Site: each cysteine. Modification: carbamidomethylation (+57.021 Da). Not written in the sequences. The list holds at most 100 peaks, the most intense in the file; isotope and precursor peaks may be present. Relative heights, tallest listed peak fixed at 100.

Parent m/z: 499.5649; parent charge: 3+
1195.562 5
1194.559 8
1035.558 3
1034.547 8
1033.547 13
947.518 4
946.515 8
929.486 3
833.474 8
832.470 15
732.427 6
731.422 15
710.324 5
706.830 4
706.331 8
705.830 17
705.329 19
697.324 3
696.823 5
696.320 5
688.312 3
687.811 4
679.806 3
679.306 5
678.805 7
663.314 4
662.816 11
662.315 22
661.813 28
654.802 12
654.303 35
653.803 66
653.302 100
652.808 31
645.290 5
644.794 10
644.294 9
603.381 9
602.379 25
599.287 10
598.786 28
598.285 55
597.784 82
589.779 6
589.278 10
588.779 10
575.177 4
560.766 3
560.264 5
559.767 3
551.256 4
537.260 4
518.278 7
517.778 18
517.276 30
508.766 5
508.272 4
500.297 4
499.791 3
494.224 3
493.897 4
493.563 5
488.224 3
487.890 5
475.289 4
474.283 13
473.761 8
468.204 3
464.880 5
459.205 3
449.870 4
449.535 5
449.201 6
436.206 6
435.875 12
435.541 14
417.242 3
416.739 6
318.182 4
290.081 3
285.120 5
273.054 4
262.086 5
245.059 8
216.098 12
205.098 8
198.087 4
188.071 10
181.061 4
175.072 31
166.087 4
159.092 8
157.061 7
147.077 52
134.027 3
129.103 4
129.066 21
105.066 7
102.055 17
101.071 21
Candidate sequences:
1. SSQ[Deamidated]CSNTEKRLW - leaning, 65%
2. SSQCSN[Deamidated]TEKRLW - doubtful, 10%
Fragment matches (first sequence): 102.055 (Imm-E), 147.077 (a2), 157.061 (b2-H2O), 159.092 (Imm-W), 175.072 (b2), 198.087 (NT-H2O internal), 205.098 (y1), 216.098 (NT internal), 262.086 (Q[Deamidated]C-CO internal), 290.081 (Q[Deamidated]C internal), 318.182 (y2), 416.739 (y6 2+), 417.242 (y6 2+ 13C), 473.761 (y7 2+), 474.283 (y3), 475.289 (y3 13C), 493.563 (prec-H2O 3+), 493.897 (prec-H2O 3+ 13C), 508.272 (y8-H2O 2+), 508.766 (y8-NH3 2+), 517.276 (y8 2+), 517.778 (y8 2+ 13C), 518.278 (y8 2+ 13C2), 588.779 (y9-NH3 2+), 589.278 (y9-NH3 2+ 13C), 589.779 (y9-NH3 2+ 13C2), 602.379 (y4), 603.381 (y4 13C), 652.808 (y10-H2O 2+), 653.302 (y10-NH3 2+), 653.803 (y10-NH3 2+ 13C), 654.303 (y10-NH3 2+ 13C2), 654.802 (y10-NH3 2+ 13C3), 661.813 (y10 2+), 662.315 (y10 2+ 13C), 662.816 (y10 2+ 13C2), 663.314 (y10 2+ 13C3), 696.320 (y11-H2O 2+), 696.823 (y11-H2O 2+ 13C), 697.324 (y11-H2O 2+ 13C2), 705.329 (y11 2+), 705.830 (y11 2+ 13C), 706.331 (y11 2+ 13C2), 706.830 (y11 2+ 13C3), 731.422 (y5), 732.427 (y5 13C), 832.470 (y6), 833.474 (y6 13C), 929.486 (y7-NH3), 946.515 (y7), 947.518 (y7 13C), 1033.547 (y8), 1034.547 (y8 13C), 1035.558 (y8 13C2)

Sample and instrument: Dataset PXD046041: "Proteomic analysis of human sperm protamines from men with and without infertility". Sample origin: Homo sapiens. Conditions of this sample: material: sperm; extract: acid-extracted protamines, gel bands of protamine 1 and 2. Digestion: chymotrypsin. Analysis was carried out on Orbitrap Fusion Lumos.